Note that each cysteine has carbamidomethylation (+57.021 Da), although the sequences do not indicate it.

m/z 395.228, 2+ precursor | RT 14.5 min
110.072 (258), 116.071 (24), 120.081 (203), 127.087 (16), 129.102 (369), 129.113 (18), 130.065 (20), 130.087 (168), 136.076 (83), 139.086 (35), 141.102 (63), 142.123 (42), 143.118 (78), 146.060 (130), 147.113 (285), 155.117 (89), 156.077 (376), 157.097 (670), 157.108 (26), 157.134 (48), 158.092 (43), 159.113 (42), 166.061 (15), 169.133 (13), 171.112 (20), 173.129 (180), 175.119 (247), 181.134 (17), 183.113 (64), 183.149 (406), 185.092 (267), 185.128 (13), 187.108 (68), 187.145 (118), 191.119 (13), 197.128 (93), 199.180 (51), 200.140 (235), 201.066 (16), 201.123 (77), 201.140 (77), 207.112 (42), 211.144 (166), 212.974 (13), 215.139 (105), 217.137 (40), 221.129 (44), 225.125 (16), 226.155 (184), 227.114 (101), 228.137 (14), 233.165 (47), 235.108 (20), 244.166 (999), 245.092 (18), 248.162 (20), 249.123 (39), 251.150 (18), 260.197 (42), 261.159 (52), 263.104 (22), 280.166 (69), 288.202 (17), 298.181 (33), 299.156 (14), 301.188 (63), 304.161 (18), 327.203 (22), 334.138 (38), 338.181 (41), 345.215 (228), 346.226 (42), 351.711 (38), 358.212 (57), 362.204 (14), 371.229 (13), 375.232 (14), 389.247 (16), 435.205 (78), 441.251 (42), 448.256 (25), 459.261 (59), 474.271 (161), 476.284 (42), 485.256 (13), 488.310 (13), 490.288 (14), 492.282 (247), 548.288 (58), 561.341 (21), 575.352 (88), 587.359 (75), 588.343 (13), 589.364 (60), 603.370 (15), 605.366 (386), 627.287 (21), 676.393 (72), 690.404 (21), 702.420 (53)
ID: SPLFTPK, probability 0.99
Elemental formula: C38H60N8O10; Theoretical neutral mass: 788.4432 Da; Matched intensity: 56%; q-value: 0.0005; Order taken from the database: none
Explained peaks:
147.113: y1
244.166: y2
345.215: y3
492.282: y4
605.366: y5
702.420: y6
351.711: y6²⁺
185.092: b2
129.102: y1-H2O
130.087: y1-NH3
226.155: y2-H2O
327.203: y3-H2O
474.271: y4-H2O
587.359: y5-H2O
588.343: y5-NH3
280.166: b3-H2O
157.097: a2
183.149: int PL-CO
211.144: int PL
221.129: int FT-CO
233.165: int LF-CO
249.123: int FT
261.159: int LF
358.212: int PLF
459.261: int PLFT
120.081: Imm-F

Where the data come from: Digestion of the proteins employed trypsin. Mass spectrometer: Q Exactive.